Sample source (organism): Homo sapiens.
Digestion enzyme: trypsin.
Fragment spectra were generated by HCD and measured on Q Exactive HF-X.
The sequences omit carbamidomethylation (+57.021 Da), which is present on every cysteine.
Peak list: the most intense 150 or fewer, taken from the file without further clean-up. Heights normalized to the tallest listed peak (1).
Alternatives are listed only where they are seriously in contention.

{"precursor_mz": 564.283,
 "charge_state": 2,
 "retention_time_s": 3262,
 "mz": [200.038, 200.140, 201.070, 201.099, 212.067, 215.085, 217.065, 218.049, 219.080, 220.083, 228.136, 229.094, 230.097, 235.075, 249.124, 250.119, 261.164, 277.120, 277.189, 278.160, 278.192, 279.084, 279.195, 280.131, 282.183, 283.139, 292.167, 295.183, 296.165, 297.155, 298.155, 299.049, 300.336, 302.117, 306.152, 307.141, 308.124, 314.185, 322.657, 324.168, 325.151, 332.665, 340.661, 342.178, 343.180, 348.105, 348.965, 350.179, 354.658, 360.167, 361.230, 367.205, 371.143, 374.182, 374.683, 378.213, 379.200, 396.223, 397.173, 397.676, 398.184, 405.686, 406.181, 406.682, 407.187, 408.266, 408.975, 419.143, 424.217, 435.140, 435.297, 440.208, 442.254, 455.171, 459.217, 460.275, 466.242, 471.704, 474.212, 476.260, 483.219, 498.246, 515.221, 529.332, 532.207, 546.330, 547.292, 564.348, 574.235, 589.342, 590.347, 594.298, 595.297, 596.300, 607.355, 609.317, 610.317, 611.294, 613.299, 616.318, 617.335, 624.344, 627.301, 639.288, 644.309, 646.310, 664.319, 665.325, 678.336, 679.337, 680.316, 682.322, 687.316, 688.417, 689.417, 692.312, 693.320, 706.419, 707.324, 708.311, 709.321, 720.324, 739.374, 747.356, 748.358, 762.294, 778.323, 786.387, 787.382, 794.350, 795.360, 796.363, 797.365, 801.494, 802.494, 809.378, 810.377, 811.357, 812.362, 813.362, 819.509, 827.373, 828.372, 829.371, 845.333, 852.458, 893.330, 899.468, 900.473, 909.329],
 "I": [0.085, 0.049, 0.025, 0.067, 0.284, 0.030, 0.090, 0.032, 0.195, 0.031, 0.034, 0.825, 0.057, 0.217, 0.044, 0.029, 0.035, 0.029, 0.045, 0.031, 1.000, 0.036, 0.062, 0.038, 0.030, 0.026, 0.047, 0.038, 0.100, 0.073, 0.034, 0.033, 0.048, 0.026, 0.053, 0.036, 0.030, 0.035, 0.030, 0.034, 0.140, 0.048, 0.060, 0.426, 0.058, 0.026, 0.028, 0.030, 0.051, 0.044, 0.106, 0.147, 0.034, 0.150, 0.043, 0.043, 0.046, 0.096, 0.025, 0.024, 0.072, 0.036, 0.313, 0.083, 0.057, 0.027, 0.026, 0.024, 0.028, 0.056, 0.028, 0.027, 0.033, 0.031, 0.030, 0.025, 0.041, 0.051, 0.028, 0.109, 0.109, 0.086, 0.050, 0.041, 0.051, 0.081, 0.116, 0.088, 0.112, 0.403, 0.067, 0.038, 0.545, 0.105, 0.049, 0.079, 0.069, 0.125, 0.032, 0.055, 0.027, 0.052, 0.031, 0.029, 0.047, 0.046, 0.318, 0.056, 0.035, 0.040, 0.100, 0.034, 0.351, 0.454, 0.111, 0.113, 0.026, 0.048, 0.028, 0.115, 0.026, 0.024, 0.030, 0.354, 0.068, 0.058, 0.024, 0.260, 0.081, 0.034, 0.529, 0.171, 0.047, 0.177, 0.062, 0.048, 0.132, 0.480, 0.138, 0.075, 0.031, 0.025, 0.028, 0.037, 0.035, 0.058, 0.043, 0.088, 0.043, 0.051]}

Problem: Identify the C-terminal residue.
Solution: Arginine, symbol R.

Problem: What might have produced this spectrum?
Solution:
1) NNLVIDT[+79.9663]PR[+6.0201]: very high, 99%

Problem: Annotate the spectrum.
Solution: 278.192 (y(2)); 229.094 (b(2)); 342.178 (b(3)); 589.342 (y(5)-H3PO4); 687.316 (y(5)); 212.067 (b(2)-NH3); 786.387 (y(6)); 801.494 (y(7)-H3PO4); 325.151 (b(3)-NH3); 574.235 (y(4)); 476.260 (y(4)-H3PO4); 361.230 (y(3)-H3PO4); 899.468 (y(7)); 590.347 (y(5)-H3PO4 isotope); 201.099 (a(2)); 802.494 (y(7)-H3PO4 isotope); 279.195 (y(2) isotope); 343.180 (b(3) isotope); 230.097 (b(2) isotope); 200.140 (int. NL-CO); 900.473 (y(7) isotope); 261.164 (y(2)-NH3); 314.185 (a(3)); 228.136 (int. NL); 324.168 (b(3)-H2O); 424.217 (b(4)-NH3)

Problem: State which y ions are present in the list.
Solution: y2, y4, y5, y6 and y7.

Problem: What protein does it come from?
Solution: Chromodomain-helicase-DNA-binding protein 7 (CHD7, Q9P2D1), residues 1549 to 1557; number of other genes with the same peptide: 1.